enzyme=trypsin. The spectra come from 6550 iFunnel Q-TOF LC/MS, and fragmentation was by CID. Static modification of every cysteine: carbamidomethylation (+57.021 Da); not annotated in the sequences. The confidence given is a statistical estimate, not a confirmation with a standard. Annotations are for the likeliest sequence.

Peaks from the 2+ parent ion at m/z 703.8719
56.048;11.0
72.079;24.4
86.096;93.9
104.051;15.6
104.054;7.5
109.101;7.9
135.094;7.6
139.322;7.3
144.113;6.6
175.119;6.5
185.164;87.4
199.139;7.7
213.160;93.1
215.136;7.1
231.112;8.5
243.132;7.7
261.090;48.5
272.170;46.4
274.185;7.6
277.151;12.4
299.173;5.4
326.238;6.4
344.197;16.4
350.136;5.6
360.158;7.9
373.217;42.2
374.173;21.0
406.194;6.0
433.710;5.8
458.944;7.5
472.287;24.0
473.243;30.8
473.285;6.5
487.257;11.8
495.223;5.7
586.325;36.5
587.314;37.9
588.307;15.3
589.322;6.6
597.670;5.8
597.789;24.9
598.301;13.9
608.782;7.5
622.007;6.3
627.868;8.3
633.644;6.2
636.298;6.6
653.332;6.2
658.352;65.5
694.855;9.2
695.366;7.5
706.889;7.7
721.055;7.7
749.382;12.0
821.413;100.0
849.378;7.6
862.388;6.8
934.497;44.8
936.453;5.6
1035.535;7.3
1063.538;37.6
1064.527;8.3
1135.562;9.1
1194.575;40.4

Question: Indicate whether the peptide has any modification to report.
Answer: No, nothing to report.

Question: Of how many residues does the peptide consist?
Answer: Its length is 12 residues.

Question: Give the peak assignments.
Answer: y1 (175.119); y2 (272.170); y3 (373.217); y4 (472.287); y5 (587.314); y6 (658.352); y7 (821.413); y8 (934.497); y9 (1063.538); y10 (1194.575); y10++ (597.789); b2 (213.160); b3 (344.197); b4 (473.243); b5 (586.325); b6 (749.382); b10 (1135.562); a2 (185.164); prec-H2O++ (694.855); prec-NH3++ (695.366); internal EL (243.132); internal ME (261.090); internal YAD (350.136); internal VME (360.158); internal MEL (374.173); internal ELY (406.194); imm V (72.079); imm L/I (86.096); imm M (104.054)

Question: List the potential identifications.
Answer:
#1 IVMELYADVTPR (0.99)

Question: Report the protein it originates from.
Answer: Peptidyl-prolyl cis-trans isomerase (L484_016063, W9RZB7, Morus notabilis), residues 20 to 31.

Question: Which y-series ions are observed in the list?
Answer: y1, y2, y3, y4, y5, y6, y7, y8, y9 and y10.

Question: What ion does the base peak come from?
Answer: For m/z 821.413, the assignment is y7: the last 7 residues (YADVTPR), charge 1+.